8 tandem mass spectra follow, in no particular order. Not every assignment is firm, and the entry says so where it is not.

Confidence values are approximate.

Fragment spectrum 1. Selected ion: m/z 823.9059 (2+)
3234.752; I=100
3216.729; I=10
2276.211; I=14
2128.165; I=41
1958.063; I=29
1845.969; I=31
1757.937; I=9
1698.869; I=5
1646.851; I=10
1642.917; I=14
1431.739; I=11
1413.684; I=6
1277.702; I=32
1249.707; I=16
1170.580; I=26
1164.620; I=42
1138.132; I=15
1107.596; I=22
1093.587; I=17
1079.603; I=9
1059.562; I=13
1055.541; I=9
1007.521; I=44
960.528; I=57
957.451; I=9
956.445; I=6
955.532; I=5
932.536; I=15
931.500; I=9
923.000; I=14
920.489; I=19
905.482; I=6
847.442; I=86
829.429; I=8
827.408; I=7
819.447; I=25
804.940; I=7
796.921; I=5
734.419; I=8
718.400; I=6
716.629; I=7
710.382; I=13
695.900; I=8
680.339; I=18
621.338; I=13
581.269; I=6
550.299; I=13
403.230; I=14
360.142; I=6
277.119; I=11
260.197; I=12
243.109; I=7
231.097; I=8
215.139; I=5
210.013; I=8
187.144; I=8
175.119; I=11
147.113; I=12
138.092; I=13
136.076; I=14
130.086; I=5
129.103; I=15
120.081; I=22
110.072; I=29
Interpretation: TEEEVQNVMAILDR (prob. 0.90)
Precursor error: -0.5 ppm
Taxon: Bacillus subtilis
Precursor neutral mass: 1645.797 Da
Interpreted peaks: 175.119: y1, 231.097: b2, 360.142: b3, 403.230: y3, 718.400: y6, 931.500: y8, 1059.562: y9

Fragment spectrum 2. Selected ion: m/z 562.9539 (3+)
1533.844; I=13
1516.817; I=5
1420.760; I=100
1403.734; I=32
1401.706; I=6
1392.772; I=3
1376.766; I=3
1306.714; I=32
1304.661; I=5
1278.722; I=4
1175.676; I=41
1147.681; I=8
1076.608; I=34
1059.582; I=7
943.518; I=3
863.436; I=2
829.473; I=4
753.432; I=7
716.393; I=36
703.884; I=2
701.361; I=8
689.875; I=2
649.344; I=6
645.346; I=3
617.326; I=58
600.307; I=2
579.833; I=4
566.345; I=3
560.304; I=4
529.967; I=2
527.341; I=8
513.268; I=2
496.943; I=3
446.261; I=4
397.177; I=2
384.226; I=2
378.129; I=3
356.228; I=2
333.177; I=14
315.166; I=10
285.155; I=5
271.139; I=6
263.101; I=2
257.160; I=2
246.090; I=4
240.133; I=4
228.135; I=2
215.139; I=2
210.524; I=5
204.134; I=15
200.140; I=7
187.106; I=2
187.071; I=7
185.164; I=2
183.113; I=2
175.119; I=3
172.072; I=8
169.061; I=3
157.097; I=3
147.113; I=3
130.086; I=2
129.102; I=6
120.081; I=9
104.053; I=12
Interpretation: EGVPSFDAIEDPVRR (prob. 0.90)
Precursor error: +1.5 ppm
Taxon: Bacillus subtilis
Precursor neutral mass: 1685.840 Da
Interpreted peaks: 120.081: immonium F, 169.061: b2-H2O, 175.119: y1, 187.071: b2, 527.341: y4, 600.307: y10-H2O++, 701.361: y12++, 1304.661: y11, 1401.706: y12

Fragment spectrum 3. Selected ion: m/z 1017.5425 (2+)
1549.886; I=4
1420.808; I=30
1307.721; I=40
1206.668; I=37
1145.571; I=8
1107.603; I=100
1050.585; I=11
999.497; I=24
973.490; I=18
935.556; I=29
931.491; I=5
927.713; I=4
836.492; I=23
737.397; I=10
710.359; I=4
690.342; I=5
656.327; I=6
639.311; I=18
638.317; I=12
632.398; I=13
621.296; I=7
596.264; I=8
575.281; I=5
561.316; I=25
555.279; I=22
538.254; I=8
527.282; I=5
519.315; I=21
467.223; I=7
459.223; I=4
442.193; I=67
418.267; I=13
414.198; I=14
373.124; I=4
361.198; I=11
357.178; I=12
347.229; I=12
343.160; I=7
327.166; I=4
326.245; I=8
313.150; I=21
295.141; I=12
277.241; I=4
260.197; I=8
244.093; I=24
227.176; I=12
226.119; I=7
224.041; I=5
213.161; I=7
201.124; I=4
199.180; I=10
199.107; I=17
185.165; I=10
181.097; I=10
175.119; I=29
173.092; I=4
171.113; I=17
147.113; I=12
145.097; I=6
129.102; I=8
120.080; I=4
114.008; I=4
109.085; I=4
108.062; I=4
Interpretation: ATPTNELTVGDVGFLTASIK (prob. 0.99)
Precursor error: +1.2 ppm
Taxon: Bacillus subtilis
Precursor neutral mass: 2033.070 Da
Interpreted peaks: 120.080: immonium F, 129.102: y1-H2O, 145.097: a2, 147.113: y1, 171.113: TP-CO internal, 173.092: b2, 181.097: TP-H2O internal, 199.107: TP internal, 201.124: TV internal, 244.093: NE internal, 260.197: y2, 295.141: PTN-H2O internal, 313.150: PTN internal, 347.229: y3, 357.178: NEL internal, 414.198: TPTN internal, 418.267: y4, 442.193: PTNE internal, 467.223: b5-H2O, 519.315: y5, 555.279: PTNEL internal, 596.264: b6-H2O, 632.398: y6, 656.327: PTNELT internal, 836.492: y8, 931.491: y18++, 935.556: y9, 1050.585: y10, 1107.603: y11, 1206.668: y12, 1307.721: y13, 1420.808: y14

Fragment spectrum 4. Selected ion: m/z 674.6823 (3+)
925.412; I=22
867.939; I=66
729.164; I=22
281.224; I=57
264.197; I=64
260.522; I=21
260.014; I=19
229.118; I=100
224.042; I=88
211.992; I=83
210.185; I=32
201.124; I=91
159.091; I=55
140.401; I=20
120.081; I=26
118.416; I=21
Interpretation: SISALMDIRPDYANLNTK (prob. 0.60)
Precursor neutral mass: 2021.025 Da
Interpreted peaks: 201.124: b2, 867.939: y15++

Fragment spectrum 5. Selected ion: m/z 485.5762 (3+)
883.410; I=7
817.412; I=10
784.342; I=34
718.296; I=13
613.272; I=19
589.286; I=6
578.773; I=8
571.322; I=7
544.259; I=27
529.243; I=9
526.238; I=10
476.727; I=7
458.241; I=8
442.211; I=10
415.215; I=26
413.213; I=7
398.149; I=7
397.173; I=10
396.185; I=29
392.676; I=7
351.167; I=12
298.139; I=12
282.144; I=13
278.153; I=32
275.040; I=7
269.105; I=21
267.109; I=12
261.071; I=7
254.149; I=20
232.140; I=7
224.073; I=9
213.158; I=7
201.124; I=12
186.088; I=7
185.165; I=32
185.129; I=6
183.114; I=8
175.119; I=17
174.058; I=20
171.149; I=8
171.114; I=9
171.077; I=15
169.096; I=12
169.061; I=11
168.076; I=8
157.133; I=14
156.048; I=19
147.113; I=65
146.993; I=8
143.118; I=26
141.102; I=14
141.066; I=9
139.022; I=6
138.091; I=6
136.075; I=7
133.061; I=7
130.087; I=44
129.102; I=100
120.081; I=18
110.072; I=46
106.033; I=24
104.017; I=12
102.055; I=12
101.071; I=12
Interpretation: [-17.0265]-QGLDKLVC[+71.0371]EHMK (prob. 0.90)
Taxon: Bacillus subtilis
Precursor neutral mass: 1453.707 Da
Interpreted peaks: 101.071: immonium Q, 102.055: immonium E, 110.072: immonium H, 129.102: y1-H2O, 130.087: y1-NH3, 141.066: a2, 147.113: y1, 169.061: b2, 254.149: a3, 278.153: y2, 282.144: b3, 397.173: b4, 398.149: EHM internal, 415.215: y3, 526.238: y4-H2O, 544.259: y4, 578.773: y9-NH3++, 589.286: b10++, 718.296: y5

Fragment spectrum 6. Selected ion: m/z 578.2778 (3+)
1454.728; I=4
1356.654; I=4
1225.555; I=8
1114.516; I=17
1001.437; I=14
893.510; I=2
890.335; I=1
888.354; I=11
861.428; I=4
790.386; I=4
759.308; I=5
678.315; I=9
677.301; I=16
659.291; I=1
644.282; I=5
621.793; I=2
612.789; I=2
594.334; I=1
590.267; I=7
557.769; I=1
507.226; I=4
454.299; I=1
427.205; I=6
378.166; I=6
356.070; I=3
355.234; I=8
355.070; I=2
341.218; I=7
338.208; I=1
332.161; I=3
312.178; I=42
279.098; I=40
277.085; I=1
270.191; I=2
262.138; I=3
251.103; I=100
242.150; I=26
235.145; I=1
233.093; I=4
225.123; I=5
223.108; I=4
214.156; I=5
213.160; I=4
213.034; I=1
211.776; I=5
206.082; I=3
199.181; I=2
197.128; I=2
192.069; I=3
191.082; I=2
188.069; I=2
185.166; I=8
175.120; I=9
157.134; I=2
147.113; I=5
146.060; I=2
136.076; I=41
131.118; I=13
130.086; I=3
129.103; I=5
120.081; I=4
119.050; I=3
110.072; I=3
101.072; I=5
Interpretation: DYVLQLLEDHC[+71.0371]ADK (prob. 0.90)
Taxon: Bacillus subtilis
Precursor neutral mass: 1731.812 Da
Interpreted peaks: 101.072: immonium Q, 110.072: immonium H, 129.103: y1-H2O, 130.086: y1-NH3, 136.076: immonium Y, 147.113: y1, 185.166: VL-CO internal, 213.160: VL internal, 214.156: LQ-CO internal, 242.150: LQ internal, 251.103: a2, 262.138: y2, 279.098: b2, 341.218: VLQ internal, 355.234: LQL internal, 378.166: b3, 454.299: VLQL internal, 507.226: y4, 557.769: y9++, 612.789: y10-H2O++, 621.793: y10++, 644.282: y5, 759.308: y6, 888.354: y7, 1001.437: y8, 1114.516: y9, 1225.555: y10-NH3, 1454.728: y12

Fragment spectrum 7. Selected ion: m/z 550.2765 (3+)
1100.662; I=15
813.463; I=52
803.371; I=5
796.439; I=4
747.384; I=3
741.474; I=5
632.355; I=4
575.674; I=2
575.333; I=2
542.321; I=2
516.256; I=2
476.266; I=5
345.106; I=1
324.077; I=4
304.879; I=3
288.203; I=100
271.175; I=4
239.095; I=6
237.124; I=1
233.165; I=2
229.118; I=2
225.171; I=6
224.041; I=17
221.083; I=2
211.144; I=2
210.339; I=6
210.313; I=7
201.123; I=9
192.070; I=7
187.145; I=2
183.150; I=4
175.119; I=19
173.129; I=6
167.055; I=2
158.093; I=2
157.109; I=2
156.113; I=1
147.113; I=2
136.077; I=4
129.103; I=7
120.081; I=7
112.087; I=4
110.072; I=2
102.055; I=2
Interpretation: RMLDETGVDGVMIGR (prob. 0.90)
Precursor error: +0.2 ppm
Taxon: Bacillus subtilis
Precursor neutral mass: 1647.808 Da
Interpreted peaks: 102.055: immonium E, 112.087: immonium R-NH3, 157.109: y1-H2O, 158.093: y1-NH3, 175.119: y1, 201.123: b3++, 476.266: y4, 516.256: b4, 575.333: y5, 632.355: y6, 747.384: y7, 803.371: b7

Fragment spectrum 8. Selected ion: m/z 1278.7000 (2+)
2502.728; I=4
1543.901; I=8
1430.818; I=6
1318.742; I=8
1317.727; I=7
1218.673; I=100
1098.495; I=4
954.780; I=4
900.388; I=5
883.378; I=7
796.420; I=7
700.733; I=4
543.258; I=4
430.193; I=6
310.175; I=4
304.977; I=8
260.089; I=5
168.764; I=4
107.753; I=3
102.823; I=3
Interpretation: ISGDVAGNADILLVPTIEAGNILYK (prob. 0.60)
Precursor neutral mass: 2555.385 Da
Interpreted peaks: 260.089: SGD internal, 310.175: y2, 883.378: b10-NH3, 1218.673: y11, 1317.727: y12, 1318.742: y12 iso1, 1430.818: y13, 1543.901: y14

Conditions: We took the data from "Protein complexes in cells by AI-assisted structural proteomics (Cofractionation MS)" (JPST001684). This sample is of Bacillus subtilis subsp. subtilis str. 168 origin. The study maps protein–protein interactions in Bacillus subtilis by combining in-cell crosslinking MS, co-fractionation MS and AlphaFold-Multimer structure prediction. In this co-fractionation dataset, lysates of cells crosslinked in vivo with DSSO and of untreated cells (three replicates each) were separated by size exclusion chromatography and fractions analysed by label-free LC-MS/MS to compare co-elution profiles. Enzyme used for proteolysis: trypsin. Acquisition was done on Q Exactive.